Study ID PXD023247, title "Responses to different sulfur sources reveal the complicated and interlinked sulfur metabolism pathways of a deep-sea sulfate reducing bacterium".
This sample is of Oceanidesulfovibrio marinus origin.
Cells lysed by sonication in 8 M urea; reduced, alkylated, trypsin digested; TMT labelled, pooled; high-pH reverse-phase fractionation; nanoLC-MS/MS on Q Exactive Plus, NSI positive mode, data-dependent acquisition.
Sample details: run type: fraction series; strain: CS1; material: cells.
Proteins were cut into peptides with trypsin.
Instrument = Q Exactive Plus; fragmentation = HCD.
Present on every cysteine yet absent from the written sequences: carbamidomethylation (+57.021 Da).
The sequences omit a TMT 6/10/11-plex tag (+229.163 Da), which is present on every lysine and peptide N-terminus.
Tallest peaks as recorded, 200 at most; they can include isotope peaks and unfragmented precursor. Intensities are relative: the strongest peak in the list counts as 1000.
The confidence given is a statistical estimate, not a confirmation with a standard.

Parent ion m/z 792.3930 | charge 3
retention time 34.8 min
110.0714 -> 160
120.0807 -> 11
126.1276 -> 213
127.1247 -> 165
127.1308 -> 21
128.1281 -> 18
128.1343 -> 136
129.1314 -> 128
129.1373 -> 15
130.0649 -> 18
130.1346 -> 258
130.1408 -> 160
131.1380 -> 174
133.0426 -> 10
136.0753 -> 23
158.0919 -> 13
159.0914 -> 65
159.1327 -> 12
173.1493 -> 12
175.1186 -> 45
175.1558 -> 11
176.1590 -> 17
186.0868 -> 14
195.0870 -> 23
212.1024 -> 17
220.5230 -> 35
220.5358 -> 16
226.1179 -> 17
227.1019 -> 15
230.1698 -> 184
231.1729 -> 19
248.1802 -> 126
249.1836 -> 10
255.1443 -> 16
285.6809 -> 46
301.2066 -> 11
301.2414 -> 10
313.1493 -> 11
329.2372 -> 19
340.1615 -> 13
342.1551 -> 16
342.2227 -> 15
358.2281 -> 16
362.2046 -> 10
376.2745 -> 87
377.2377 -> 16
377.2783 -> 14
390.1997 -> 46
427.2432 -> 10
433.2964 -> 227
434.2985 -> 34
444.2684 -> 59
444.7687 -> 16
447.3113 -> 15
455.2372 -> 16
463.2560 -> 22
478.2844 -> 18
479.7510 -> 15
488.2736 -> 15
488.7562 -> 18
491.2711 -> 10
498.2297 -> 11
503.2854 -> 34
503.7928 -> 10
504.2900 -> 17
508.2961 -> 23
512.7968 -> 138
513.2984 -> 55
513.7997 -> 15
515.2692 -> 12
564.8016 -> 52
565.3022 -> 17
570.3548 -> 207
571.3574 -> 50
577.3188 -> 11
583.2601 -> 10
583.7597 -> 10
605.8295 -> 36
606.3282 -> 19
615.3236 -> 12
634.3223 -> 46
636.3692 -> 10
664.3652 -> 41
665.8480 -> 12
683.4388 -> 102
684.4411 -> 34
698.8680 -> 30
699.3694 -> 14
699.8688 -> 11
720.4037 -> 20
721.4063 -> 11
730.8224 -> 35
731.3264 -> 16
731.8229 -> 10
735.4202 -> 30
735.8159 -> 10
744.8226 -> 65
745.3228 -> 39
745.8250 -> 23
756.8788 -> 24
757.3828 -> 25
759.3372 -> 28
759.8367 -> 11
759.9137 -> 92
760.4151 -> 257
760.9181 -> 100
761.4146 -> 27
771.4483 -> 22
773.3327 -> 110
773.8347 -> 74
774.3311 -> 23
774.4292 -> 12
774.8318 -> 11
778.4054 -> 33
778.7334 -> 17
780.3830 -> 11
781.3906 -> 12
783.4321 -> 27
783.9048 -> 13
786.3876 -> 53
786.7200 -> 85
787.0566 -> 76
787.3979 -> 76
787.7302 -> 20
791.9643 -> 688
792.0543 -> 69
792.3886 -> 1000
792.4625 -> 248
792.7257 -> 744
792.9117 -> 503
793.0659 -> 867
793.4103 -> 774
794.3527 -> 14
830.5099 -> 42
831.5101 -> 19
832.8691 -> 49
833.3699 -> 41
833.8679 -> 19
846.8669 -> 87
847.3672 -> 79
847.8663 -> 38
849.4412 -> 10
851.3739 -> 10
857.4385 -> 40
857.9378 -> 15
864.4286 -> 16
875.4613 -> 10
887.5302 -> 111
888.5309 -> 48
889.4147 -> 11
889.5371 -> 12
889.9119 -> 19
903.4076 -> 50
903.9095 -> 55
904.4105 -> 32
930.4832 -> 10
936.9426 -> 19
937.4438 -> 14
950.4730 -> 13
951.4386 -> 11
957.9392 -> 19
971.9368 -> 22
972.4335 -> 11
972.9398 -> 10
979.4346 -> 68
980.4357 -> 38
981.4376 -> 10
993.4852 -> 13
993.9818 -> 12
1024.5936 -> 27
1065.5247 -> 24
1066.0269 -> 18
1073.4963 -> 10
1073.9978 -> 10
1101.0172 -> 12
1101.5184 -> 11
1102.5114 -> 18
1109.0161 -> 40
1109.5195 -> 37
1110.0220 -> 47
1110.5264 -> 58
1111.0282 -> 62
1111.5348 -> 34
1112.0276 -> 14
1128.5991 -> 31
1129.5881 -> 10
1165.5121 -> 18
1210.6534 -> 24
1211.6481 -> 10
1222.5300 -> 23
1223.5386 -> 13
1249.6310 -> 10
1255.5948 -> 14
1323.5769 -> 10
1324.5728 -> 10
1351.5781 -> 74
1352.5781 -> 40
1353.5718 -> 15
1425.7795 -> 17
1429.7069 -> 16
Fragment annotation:
376.2745: y1 +K
433.2964: y2 +G
570.3548: y3 +H
285.6809: y3^2
683.4388: y4 +L
342.2227: y4^2
830.5099: y5 +F
887.5302: y6 +G
444.2684: y6^2
1024.5936: y7 +H
512.7968: y7^2
577.3188: y8^2 +E
1210.6534: y9 +G
605.8295: y9^2
698.8680: y10^2 +W
936.9426: y14^2
993.4852: y15^2 +I
390.1997: b1 +C
503.2854: b2 +I
634.3223: b3 +M
794.3527: b4 +C
851.3739: b5 +G
979.4346: b6 +Q
1165.5121: b7 +W
1222.5300: b8 +G
1351.5781: b9 +E
744.8226: b10^2 +H
773.3327: b11^2 +G
846.8669: b12^2 +F
903.4076: b13^2 +L
971.9368: b14^2 +H
735.8159: b10-H2O^2
362.2046: a1
951.4386: a6
1323.5769: a9
786.3876: precursor-H2O^3
786.7200: precursor-NH3^3
792.3886: precursor^3
158.0919: int GQ-CO
186.0868: int GQ
195.0870: int HG
342.1551: int HGF
455.2372: int HGFL
110.0714: immonium H
120.0807: immonium F
133.0426: immonium C(cam)
159.0914: immonium W
230.1698: intact tag
126.1276: reporter ion
127.1247: reporter ion
127.1308: reporter ion
128.1281: reporter ion
128.1343: reporter ion
129.1314: reporter ion
129.1373: reporter ion
130.1346: reporter ion
130.1408: reporter ion
131.1380: reporter ion
231.1729: intact tag isotope
377.2783: y1 isotope
434.2985: y2 isotope
444.7687: y6^2 isotope
504.2900: b2 isotope
513.2984: y7^2 isotope
513.7997: y7^2 2nd isotope
571.3574: y3 isotope
606.3282: y9^2 isotope
684.4411: y4 isotope
699.3694: y10^2 isotope
699.8688: y10^2 2nd isotope
745.3228: b10^2 isotope
745.8250: b10^2 2nd isotope
773.8347: b11^2 isotope
774.3311: b11^2 2nd isotope
774.8318: b11^2 3rd isotope
787.0566: precursor-NH3^3 isotope
787.3979: precursor-NH3^3 2nd isotope
787.7302: precursor-NH3^3 3rd isotope
792.7257: precursor^3 isotope
793.0659: precursor^3 2nd isotope
831.5101: y5 isotope
847.3672: b12^2 isotope
847.8663: b12^2 2nd isotope
888.5309: y6 isotope
889.5371: y6 2nd isotope
903.9095: b13^2 isotope
904.4105: b13^2 2nd isotope
937.4438: y14^2 isotope
972.4335: b14^2 isotope
972.9398: b14^2 2nd isotope
980.4357: b6 isotope
981.4376: b6 2nd isotope
993.9818: y15^2 isotope
1211.6481: y9 isotope
1223.5386: b8 isotope
1324.5728: a9 isotope
1352.5781: b9 isotope
1353.5718: b9 2nd isotope
Matches:
1. CIMCGQWGEHGFLHGK 99%
Mods: only the fixed ones; Molecular formula: C99[13C]8H161N27[15N]2O26S3; Calculated mass: 2374.1539 Da; Share of listed intensity explained: 62%; Cleavages seen: 15 of 15; Stretches of unproven order: none